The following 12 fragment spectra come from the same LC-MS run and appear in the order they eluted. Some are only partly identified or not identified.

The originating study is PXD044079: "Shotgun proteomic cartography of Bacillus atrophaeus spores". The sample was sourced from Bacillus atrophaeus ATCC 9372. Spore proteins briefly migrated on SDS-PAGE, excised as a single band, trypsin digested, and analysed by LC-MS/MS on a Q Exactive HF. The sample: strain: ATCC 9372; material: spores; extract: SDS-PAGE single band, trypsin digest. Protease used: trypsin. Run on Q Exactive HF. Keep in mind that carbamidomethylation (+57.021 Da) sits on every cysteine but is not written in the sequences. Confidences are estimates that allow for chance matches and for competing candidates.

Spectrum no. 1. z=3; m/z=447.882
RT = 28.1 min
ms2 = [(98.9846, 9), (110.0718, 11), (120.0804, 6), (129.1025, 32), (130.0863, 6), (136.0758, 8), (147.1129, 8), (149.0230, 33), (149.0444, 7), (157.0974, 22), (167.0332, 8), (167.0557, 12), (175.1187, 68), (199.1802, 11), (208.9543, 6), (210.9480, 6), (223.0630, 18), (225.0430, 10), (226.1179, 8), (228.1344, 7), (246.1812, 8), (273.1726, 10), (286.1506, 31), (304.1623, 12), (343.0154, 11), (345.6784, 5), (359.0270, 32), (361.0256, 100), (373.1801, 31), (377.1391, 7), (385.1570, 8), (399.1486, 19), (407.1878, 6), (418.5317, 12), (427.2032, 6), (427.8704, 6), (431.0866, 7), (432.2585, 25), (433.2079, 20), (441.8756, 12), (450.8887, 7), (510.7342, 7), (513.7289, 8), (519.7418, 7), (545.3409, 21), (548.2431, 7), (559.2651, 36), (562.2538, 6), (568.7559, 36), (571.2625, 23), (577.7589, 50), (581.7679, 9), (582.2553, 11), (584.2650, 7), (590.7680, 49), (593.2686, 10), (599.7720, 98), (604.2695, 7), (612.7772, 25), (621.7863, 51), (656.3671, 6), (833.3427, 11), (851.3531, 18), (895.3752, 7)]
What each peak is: 175.1187 -> y1+ +R; 304.1623 -> y2+ +E; 432.2585 -> y3+ +K; 545.3409 -> y4+ +L; 273.1726 -> y4++; 407.1878 -> y6++ +TE(+37.95); 593.2686 -> y10++; 621.7863 -> y11++ +G; 157.0974 -> b2+ +VG; 228.1344 -> b3+ +A; 519.7418 -> b10++; 584.2650 -> b11++ +E; 286.1506 -> y2-H2O+; 513.7289 -> y8-NH3++; 612.7772 -> y11-H2O++; 510.7342 -> b10-H2O++; 129.1025 -> a2+; 441.8756 -> precursor-H2O+++
Best candidate: VGAATETELKER and a calcium ion in place of two protons (+37.947 Da), position not fixed by the fragments - highly likely, 90%

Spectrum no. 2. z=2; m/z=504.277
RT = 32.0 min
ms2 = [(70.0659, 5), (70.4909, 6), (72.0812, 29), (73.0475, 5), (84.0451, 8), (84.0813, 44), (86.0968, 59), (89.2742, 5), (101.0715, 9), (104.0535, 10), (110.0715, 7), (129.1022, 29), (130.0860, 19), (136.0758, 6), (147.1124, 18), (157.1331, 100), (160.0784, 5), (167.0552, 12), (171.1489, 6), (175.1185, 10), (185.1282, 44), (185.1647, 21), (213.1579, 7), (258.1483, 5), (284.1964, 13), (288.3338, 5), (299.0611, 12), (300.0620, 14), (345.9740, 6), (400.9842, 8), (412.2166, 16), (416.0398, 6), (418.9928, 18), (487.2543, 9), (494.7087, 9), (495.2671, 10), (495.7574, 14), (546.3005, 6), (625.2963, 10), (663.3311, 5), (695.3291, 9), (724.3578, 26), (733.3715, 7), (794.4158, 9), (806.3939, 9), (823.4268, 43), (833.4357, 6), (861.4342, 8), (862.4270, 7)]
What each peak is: 147.1124 -> y1+ +K; 625.2963 -> y5+; 724.3578 -> y6+ +V; 823.4268 -> y7+ +V; 412.2166 -> y7++; 185.1282 -> b2+ +AI; 284.1964 -> b3+ +V; 861.4342 -> b8+; 129.1022 -> y1-H2O+; 130.0860 -> y1-NH3+; 806.3939 -> y7-NH3+; 157.1331 -> a2+; 495.2671 -> precursor-H2O++; 185.1647 -> int IV-CO; 213.1579 -> int IV; 72.0812 -> imm. V; 84.0451 -> imm. Q-NH3; 84.0813 -> imm. K-NH3; 86.0968 -> imm. L/I; 101.0715 -> imm. Q
Best candidate: AIVVQEAQK and a sodium ion in place of a proton (+21.982 Da), position not fixed by the fragments - highly likely, 90%

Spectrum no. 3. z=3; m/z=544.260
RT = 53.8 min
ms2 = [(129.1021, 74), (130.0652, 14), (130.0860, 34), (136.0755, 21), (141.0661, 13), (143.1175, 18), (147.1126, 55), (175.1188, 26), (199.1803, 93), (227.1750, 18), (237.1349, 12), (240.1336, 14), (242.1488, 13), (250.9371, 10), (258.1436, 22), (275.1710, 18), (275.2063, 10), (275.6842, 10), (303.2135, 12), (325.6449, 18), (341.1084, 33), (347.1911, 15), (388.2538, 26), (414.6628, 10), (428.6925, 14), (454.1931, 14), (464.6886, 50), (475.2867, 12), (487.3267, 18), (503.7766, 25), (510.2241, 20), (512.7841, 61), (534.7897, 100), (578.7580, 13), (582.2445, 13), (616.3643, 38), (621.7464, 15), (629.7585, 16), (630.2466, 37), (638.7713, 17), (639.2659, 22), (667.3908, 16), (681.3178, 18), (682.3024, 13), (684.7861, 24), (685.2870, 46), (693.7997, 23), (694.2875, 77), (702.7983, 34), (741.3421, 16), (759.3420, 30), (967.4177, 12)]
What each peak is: 147.1126 -> y1+ +K; 347.1911 -> y3+ +AE; 475.2867 -> y4+ +K; 741.3421 -> y6+ +VE(+37.95); 428.6925 -> y7++ +D; 510.2241 -> y8++ +Y; 638.7713 -> y11++ +AAD; 702.7983 -> y12++ +Q; 759.3420 -> y13++ +I; 227.1750 -> b2+ +LI; 129.1021 -> y1-H2O+; 130.0860 -> y1-NH3+; 258.1436 -> y2-H2O+; 693.7997 -> y12-H2O++; 694.2875 -> y12-NH3++; 199.1803 -> a2+; 242.1488 -> int IQ; 136.0755 -> imm. Y
Best candidate: LIQAADYDVEKAEK with a calcium ion in place of two protons (+37.947 Da) (unlocalised) - highly likely, 90%

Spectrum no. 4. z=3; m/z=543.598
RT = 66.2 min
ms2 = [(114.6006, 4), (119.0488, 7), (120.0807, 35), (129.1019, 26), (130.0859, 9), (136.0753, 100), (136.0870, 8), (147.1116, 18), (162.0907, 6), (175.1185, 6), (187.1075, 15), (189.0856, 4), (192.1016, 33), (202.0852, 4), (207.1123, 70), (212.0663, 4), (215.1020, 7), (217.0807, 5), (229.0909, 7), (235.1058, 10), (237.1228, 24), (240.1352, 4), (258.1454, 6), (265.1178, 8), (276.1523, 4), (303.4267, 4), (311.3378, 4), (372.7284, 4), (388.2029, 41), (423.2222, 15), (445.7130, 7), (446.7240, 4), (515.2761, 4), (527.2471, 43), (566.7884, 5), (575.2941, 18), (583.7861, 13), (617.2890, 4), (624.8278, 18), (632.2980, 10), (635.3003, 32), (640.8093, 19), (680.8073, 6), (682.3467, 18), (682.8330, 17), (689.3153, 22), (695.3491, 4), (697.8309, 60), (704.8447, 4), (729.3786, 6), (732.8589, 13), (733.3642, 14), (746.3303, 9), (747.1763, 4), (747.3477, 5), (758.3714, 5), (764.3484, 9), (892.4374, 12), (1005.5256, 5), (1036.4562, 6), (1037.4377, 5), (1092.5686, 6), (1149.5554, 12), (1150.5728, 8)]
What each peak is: 147.1116 -> y1+ +K; 276.1523 -> y2+ +E; 423.2222 -> y3+ +F; 635.3003 -> y5+ +PD; 764.3484 -> y6+ +E; 892.4374 -> y7+ +K; 446.7240 -> y7++; 1005.5256 -> y8+ +L; 1092.5686 -> y9+ +S; 575.2941 -> y10++ +G; 624.8278 -> y11++ +V; 682.3467 -> y12++ +D; 732.8589 -> y13++ +T; 265.1178 -> b2+ +YT; 129.1019 -> y1-H2O+; 130.0859 -> y1-NH3+; 258.1454 -> y2-H2O+; 617.2890 -> y5-H2O+; 746.3303 -> y6-H2O+; 566.7884 -> y10-NH3++; 237.1228 -> a2+; 187.1075 -> int DV-CO; 189.0856 -> int TD-CO; 215.1020 -> int DV; 217.0807 -> int TD; 120.0807 -> imm. F; 136.0753 -> imm. Y; 733.3642 -> y13++ isotope
Best candidate: YTDVGSLKEPDFEK via the M+1 peak - highly likely, 90%
Mods: none; Intensity explained: 48%; Backbone bonds with an ion: 12 of 13

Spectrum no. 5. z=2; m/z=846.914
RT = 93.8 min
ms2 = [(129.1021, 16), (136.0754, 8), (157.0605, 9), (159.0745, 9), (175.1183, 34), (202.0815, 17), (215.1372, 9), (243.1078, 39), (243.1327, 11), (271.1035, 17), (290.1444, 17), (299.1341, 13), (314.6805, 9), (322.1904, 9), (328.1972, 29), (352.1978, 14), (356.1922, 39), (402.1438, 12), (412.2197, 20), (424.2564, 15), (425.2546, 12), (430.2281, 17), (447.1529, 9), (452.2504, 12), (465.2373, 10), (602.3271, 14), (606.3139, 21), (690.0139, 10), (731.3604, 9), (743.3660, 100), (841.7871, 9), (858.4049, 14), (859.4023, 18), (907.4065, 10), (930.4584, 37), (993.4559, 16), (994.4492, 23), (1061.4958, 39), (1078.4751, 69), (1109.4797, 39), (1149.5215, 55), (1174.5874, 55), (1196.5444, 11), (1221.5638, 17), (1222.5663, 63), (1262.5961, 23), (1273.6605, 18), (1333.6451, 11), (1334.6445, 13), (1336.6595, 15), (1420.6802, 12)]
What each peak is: 175.1183 -> y1+ +R; 290.1444 -> y2+ +D; 743.3660 -> y6+; 858.4049 -> y7+ +D; 1078.4751 -> y9+ +GY; 1149.5215 -> y10+ +A; 1262.5961 -> y11+ +L; 1333.6451 -> y12+ +A; 1420.6802 -> y13+ +S; 159.0745 -> b2+ +TG; 430.2281 -> b5+ +ISA; 1174.5874 -> b12+; 412.2197 -> b5-H2O+; 136.0754 -> imm. Y; 859.4023 -> y7+ isotope; 1334.6445 -> y12+ isotope
Best candidate: TGISALAGYDPQIDDR via the M+1 peak - almost certain, 99%
Mods: none; Intensity explained: 42%; Backbone bonds with an ion: 11 of 15

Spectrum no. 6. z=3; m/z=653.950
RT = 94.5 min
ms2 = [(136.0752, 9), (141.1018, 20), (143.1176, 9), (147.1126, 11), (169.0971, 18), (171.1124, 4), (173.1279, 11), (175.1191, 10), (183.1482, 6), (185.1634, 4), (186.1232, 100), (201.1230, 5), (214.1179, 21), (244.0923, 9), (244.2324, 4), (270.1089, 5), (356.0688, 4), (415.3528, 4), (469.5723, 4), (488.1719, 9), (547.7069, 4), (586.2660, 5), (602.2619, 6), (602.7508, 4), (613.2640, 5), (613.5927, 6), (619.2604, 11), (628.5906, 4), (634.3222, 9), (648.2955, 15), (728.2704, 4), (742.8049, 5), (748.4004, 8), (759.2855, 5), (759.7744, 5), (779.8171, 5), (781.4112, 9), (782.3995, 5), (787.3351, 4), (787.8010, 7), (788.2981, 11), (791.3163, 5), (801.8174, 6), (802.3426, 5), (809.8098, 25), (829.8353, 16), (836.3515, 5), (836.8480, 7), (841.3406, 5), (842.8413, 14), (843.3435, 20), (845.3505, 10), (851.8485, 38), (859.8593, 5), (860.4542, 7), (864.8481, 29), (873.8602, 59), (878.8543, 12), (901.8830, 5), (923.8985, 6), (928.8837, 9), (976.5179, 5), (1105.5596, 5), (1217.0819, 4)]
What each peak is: nothing assigned
Best candidate: no confident match

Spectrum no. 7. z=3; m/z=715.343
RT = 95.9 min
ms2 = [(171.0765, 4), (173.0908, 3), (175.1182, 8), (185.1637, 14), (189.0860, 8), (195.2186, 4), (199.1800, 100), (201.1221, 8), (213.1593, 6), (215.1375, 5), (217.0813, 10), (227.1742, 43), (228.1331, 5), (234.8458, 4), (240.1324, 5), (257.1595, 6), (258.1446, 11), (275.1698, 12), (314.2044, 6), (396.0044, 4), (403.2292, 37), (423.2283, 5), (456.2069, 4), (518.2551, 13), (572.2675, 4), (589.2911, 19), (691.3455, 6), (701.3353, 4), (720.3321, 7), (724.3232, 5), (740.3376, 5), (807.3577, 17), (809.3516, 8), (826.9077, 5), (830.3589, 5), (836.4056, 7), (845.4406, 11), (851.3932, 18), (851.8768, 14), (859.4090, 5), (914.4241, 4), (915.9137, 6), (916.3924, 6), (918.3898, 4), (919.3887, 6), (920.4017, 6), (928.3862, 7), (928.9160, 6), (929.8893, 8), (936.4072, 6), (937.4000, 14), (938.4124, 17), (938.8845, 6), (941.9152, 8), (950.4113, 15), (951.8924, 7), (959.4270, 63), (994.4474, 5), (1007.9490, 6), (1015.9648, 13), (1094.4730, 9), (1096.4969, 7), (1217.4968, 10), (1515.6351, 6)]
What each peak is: 275.1698 -> y2+ +QK; 403.2292 -> y4+ +GA; 518.2551 -> y5+ +D; 589.2911 -> y6+ +A; 720.3321 -> y7+ +M; 807.3577 -> y8+ +S; 936.4072 -> y9+ +E; 1094.4730 -> y11+ +SA; 915.9137 -> y18++; 959.4270 -> y19++ +S; 1015.9648 -> y20++ +L; 227.1742 -> b2+ +IL; 314.2044 -> b3+ +S; 836.4056 -> b8+; 257.1595 -> y2-H2O+; 258.1446 -> y2-NH3+; 572.2675 -> y6-NH3+; 918.3898 -> y9-H2O+; 919.3887 -> y9-NH3+; 950.4113 -> y19-H2O++; 199.1800 -> a2+; 171.0765 -> int TS-H2O; 189.0860 -> int TS; 201.1221 -> int LS; 215.1375 -> int IT; 217.0813 -> int ES; 228.1331 -> int LN
Best candidate: ILSESGLNITSAESMADGAQK with a sodium ion in place of a proton (+21.982 Da); the site is not settled - highly likely, 90%

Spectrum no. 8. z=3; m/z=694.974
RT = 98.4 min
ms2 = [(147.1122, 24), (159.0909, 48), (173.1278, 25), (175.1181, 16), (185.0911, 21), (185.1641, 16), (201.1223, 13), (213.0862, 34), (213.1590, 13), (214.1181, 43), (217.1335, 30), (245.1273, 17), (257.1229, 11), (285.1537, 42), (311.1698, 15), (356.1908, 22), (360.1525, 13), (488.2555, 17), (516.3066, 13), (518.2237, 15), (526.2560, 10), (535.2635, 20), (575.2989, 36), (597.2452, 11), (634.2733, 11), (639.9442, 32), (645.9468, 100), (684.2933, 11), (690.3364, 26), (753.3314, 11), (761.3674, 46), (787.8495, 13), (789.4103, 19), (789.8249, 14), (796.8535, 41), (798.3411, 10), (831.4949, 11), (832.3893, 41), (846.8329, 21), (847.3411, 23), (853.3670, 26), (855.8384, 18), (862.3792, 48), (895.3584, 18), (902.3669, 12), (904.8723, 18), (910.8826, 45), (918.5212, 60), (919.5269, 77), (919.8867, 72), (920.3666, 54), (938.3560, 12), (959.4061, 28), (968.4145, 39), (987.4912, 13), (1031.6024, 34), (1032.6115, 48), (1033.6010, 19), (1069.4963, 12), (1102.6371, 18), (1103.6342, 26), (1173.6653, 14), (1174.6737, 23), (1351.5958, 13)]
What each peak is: 147.1122 -> y1+ +K; 535.2635 -> y9++; 753.3314 -> y13++; 796.8535 -> y14++ +S; 862.3792 -> y15++ +M; 919.8867 -> y16++ +D; 968.4145 -> y17++ +P; 645.9468 -> y17+++; 245.1273 -> b2+ +FP; 360.1525 -> b3+ +D; 526.2560 -> y9-H2O++; 787.8495 -> y14-H2O++; 853.3670 -> y15-H2O++; 910.8826 -> y16-H2O++; 959.4061 -> y17-H2O++; 895.3584 -> b16-H2O++; 217.1335 -> a2+
Best candidate: FPDMSSAYDKDLSQLAEK with a potassium ion in place of a proton (+37.956 Da); the site is not settled - about even, 40%

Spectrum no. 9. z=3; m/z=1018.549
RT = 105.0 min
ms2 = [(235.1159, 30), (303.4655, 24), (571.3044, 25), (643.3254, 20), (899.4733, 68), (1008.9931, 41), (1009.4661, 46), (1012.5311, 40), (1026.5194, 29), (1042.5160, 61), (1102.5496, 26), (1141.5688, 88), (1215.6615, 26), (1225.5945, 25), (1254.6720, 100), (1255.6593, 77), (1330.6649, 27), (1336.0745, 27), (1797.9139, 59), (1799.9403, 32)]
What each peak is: 1102.5496 -> y9+; 1215.6615 -> y10+ +I; 1330.6649 -> y11+ +D; 1797.9139 -> y16+; 899.4733 -> y16++; 1042.5160 -> b10+; 1141.5688 -> b11+ +V; 571.3044 -> b11++; 1254.6720 -> b12+ +L
Best candidate: VRVIDAGDTDVLPGSLLDIHQFTEANKK via the M+2 peak - about even, 60%

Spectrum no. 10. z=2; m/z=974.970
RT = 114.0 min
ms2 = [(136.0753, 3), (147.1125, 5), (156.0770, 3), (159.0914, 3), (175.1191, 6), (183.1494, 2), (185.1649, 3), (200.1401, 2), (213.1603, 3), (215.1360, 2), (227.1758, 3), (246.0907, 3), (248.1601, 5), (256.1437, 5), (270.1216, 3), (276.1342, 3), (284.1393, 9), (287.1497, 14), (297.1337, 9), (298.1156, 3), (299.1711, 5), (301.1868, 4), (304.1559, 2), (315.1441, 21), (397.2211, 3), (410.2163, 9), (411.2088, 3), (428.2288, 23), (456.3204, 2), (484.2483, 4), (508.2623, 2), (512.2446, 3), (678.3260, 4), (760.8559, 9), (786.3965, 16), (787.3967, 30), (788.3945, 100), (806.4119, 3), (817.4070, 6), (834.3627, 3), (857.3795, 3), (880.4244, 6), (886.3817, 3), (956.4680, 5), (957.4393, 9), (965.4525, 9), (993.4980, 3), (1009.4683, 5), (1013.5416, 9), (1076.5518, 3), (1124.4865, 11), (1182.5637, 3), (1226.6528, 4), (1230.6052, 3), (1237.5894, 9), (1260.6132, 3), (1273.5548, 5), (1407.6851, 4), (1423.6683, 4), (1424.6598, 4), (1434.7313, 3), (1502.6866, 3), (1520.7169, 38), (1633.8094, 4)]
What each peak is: 147.1125 -> y1+ +K; 248.1601 -> y2+ +T; 678.3260 -> y6+; 880.4244 -> y8+ +TT; 1009.4683 -> y9+ +E; 1124.4865 -> y10+ +D; 1237.5894 -> y11+ +L; 1423.6683 -> y12+ +W; 1520.7169 -> y13+ +P; 760.8559 -> y13++; 1633.8094 -> y14+ +L; 817.4070 -> y14++; 315.1441 -> b2+ +QW; 428.2288 -> b3+ +L; 1502.6866 -> y13-H2O+; 297.1337 -> b2-H2O+; 298.1156 -> b2-NH3+; 410.2163 -> b3-H2O+; 411.2088 -> b3-NH3+; 508.2623 -> b4-NH3+; 287.1497 -> a2+; 965.4525 -> precursor-H2O++; 256.1437 -> int PW-CO; 284.1393 -> int PW; 397.2211 -> int WLP; 159.0914 -> imm. W; 1424.6598 -> y12+ isotope
Best candidate: QWLPWLDETTSVEDTK via the M+1 peak - almost certain, 99%
Mods: none; Intensity explained: 46%; Backbone bonds with an ion: 10 of 15

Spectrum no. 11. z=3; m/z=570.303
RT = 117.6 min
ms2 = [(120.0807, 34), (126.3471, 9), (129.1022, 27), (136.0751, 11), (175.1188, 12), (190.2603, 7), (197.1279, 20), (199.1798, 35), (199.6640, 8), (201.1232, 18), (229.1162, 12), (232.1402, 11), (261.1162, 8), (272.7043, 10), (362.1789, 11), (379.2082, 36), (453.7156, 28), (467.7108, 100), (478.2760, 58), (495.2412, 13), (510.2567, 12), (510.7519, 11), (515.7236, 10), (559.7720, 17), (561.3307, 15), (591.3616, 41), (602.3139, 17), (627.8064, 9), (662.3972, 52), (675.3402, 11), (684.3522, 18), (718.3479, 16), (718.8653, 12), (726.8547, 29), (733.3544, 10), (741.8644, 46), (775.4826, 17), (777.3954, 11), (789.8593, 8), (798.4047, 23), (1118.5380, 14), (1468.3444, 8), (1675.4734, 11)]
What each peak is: 175.1188 -> y1+ +R; 232.1402 -> y2+ +G; 379.2082 -> y3+ +F; 478.2760 -> y4+ +V; 591.3616 -> y5+ +I; 662.3972 -> y6+ +A; 775.4826 -> y7+ +L; 627.8064 -> y11++; 684.3522 -> y12++ +I; 741.8644 -> y13++ +D; 798.4047 -> y14++ +L; 1118.5380 -> b10+; 362.1789 -> y3-NH3+; 675.3402 -> y12-H2O++; 733.3544 -> y13-NH3++; 199.1798 -> a2+; 201.1232 -> int LD-CO; 229.1162 -> int LD; 120.0807 -> imm. F
Best candidate: LLDIQSPELAIVFGR with a calcium ion in place of two protons (+37.947 Da); the site is not settled - highly likely, 90%

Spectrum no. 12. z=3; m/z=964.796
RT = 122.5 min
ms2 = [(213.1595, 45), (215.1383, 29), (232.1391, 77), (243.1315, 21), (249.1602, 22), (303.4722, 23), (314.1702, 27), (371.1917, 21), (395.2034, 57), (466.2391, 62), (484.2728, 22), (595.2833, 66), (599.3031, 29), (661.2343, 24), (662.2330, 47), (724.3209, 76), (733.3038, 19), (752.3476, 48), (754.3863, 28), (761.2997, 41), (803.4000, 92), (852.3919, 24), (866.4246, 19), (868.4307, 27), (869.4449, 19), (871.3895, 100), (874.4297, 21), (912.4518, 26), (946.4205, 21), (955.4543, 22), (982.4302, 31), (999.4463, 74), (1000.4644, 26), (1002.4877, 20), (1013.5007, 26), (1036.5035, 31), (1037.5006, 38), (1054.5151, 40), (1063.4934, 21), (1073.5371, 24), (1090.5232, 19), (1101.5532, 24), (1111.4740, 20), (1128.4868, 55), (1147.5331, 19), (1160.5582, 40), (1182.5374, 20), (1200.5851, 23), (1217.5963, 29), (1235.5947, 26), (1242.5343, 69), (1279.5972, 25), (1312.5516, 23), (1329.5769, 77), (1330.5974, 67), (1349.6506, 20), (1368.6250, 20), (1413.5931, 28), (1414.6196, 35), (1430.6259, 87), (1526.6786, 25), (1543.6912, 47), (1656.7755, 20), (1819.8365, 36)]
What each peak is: 232.1391 -> y2+ +GR; 395.2034 -> y3+ +Y; 466.2391 -> y4+ +A; 595.2833 -> y5+ +E; 724.3209 -> y6+ +E; 871.3895 -> y7+ +F; 999.4463 -> y8+ +Q; 1128.4868 -> y9+ +E; 1242.5343 -> y10+ +N; 1329.5769 -> y11+ +S; 1430.6259 -> y12+ +T; 1543.6912 -> y13+ +L; 1656.7755 -> y14+ +I; 1819.8365 -> y15+ +Y; 314.1702 -> b3+ +ALE; 371.1917 -> b4+ +G; 484.2728 -> b5+ +L; 599.3031 -> b6+ +D; 1235.5947 -> b11+; 982.4302 -> y8-NH3+; 1111.4740 -> y9-NH3+; 1312.5516 -> y11-NH3+; 1413.5931 -> y12-NH3+; 1526.6786 -> y13-NH3+; 868.4307 -> b8-H2O+; 955.4543 -> b9-H2O+; 1054.5151 -> b10-H2O+; 1217.5963 -> b11-H2O+; 215.1383 -> int LT; 243.1315 -> int LE
Best candidate: ALEGLDTWSVYILTSNEQFEEAYGR via the M+1 peak - almost certain, 99%
Mods: none; Intensity explained: 57%; Backbone bonds with an ion: 18 of 24